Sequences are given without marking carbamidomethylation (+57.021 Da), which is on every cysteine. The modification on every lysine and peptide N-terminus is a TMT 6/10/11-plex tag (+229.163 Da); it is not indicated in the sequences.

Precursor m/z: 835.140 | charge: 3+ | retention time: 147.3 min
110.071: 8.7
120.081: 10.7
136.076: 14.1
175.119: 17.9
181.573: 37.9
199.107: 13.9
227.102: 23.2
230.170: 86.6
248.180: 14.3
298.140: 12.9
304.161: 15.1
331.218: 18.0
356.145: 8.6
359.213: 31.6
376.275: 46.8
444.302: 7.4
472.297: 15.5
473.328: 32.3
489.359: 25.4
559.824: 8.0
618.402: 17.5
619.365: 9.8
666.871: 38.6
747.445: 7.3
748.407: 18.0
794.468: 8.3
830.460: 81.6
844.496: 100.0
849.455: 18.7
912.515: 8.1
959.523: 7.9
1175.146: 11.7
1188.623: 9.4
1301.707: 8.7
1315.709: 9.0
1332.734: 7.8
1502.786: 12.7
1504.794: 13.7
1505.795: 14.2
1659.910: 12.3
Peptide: EIFETLRVDVLDPEELK
Est. probability: 99%
Next best: none
PTMs: only the fixed ones | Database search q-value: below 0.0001 | Protein match: Protein PBDC1 (Pbdc1, Q9D0B6) | Location: 77-93 | Residues the ladder does not order: L6-R7, V8-D9, V10-L11
Assigned peaks:
mz,ion
120.081,immonium F
199.107,int PE-CO
227.102,int PE
230.170,whole tag
331.218,a1
356.145,int PEE
359.213,b1
376.275,y1
444.302,a2
472.297,b2
489.359,y2
559.824,b7++
618.402,y3
619.365,b3
666.871,b9++
747.445,y4
748.407,b4
830.460,b12++
844.496,y5
849.455,b5
959.523,y6
1315.709,b9-NH3
1332.734,b9
1659.910,b12

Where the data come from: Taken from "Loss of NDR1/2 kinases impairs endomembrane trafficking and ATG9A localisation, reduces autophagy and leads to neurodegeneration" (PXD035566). Derived from Mus musculus. Conditions of this sample: strain: C57BL/6J background; material: hippocampus; time: postnatal day 20; extract: total proteome (phospho-enrichment flow-through), high-pH reversed-phase fraction; tmt mix: 5 control and 5 Ndr1/2 double knockout hippocampi; fraction: high-pH fraction 4. The proteins underwent trypsin digestion. Mass spectrometer Orbitrap Eclipse, fragmentation HCD.